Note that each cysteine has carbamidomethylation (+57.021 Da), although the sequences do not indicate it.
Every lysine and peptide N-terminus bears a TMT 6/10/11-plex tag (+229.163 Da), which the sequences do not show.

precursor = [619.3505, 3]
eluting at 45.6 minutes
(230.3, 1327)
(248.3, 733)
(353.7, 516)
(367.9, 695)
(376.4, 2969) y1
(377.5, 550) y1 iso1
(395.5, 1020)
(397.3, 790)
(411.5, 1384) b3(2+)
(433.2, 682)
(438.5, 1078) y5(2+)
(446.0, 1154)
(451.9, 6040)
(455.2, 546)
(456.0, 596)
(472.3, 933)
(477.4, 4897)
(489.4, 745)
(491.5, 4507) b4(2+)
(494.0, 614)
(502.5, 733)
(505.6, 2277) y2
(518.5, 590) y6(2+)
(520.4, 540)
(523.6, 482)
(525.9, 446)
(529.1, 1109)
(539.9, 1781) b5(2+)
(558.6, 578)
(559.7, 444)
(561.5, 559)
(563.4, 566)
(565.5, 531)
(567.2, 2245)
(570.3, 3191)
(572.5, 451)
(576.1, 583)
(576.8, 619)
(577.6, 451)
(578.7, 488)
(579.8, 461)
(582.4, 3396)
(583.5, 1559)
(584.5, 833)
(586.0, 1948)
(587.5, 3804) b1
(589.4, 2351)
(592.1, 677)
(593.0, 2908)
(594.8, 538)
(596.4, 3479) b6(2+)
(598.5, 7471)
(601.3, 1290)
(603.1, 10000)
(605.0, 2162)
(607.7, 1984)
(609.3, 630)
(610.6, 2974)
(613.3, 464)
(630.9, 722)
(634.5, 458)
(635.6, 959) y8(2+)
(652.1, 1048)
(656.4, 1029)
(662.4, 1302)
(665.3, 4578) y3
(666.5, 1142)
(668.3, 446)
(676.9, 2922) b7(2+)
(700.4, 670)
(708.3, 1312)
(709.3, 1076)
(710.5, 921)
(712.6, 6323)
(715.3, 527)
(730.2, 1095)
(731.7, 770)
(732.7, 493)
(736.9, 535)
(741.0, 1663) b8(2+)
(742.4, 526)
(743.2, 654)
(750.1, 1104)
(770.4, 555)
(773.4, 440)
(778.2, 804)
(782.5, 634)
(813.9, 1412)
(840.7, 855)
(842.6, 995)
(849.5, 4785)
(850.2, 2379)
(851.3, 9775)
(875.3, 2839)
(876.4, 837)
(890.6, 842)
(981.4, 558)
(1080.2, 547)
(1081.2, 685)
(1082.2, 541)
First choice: KFSCPICEK
Posterior probability: 99%
Also possible: n/a
Modified residues: only the fixed ones | Molecular formula: C74[13C]12H141N16[15N]3O21S2 | Calculated monoisotopic mass: 1855.0304 Da | Intensity explained: 20% | Bonds covered: 7 of 8 | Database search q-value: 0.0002 | Source protein: Krueppel-like factor 13 (KLF13, Q9Y2Y9) | Position in protein: 226-234 | Species: Homo sapiens | Residues the ladder does not order: F2-S3

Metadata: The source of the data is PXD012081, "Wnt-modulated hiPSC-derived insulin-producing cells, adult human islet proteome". The sample was prepared from Homo sapiens. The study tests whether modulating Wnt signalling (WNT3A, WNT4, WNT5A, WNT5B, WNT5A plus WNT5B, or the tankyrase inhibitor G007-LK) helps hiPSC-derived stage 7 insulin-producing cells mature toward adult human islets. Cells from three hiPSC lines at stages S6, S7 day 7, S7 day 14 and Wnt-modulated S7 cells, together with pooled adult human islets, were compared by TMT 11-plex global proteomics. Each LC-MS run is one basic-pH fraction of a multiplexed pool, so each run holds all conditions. Recorded for this sample: run type: fraction series; material: hiPSC-derived pancreatic endocrine cells and adult pancreatic islets (mixed in TMT pool); extract: basic pH reversed-phase peptide fraction. The digest was prepared with trypsin. Instrument: Orbitrap Fusion, CID. Fragment masses are of low resolution, good to about 0.5 m/z.